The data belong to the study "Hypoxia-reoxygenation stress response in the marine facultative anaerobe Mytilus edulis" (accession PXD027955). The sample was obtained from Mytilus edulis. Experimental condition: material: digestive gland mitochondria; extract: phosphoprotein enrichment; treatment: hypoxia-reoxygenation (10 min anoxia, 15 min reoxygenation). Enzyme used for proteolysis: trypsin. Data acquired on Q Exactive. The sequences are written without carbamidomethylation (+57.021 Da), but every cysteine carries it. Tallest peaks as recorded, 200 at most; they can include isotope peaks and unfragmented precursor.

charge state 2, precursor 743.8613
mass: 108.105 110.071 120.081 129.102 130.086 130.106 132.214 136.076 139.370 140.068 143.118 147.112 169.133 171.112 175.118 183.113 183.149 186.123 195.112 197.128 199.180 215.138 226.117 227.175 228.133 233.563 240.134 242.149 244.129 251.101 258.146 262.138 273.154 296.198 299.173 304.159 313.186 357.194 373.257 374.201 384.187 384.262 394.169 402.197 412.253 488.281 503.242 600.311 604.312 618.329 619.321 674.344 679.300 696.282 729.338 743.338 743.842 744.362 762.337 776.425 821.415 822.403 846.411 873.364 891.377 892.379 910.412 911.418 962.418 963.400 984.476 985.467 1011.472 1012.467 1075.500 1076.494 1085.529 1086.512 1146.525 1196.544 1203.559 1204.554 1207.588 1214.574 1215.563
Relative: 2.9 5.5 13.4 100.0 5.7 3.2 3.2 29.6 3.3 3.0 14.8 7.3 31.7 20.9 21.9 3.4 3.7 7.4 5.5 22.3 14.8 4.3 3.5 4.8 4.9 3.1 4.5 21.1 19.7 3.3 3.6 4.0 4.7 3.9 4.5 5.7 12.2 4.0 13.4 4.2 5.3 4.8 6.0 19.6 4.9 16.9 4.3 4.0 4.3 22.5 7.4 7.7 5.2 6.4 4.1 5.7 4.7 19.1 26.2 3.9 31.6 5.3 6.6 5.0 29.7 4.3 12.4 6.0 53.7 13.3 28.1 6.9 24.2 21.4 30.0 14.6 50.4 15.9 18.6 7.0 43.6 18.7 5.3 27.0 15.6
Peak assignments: 175.12 y(1)+; 373.26 y(3)+; 488.28 y(4)+; 674.34 y(6)+; 821.42 y(7)+; 984.48 y(8)+; 1085.53 y(9)+; 1214.57 y(10)+; 273.15 b(3)+; 402.20 b(4)+; 503.24 b(5)+; 1196.54 y(10)-H2O+; 384.19 b(4)-H2O+; 374.20 a(4)+; 120.08 imm. F; 136.08 imm. Y
Top candidate: SGKETYFADDVVR 99%
Mods: none
Elemental formula: C65H99N17O23
Mass error: -1.3 ppm
Bond coverage: 8 of 12
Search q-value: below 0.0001
Protein match: CD109 (MEDL_2887, A0A8S3PUP2)
Neutral mass: 1485.708 Da
Order taken from the database: S1-K3, A8-D9
Further peaks fit a co-eluting peptide: AVIGALAESQNEER, charge 2, m/z 743.88; its peaks: 171.11 b(2)+; 304.16 y(2)+; 412.25 b(5)+; 762.34 y(6)+; 891.38 y(7)+; 962.42 y(8)+; 1075.50 y(9)+; 1203.56 y(11)+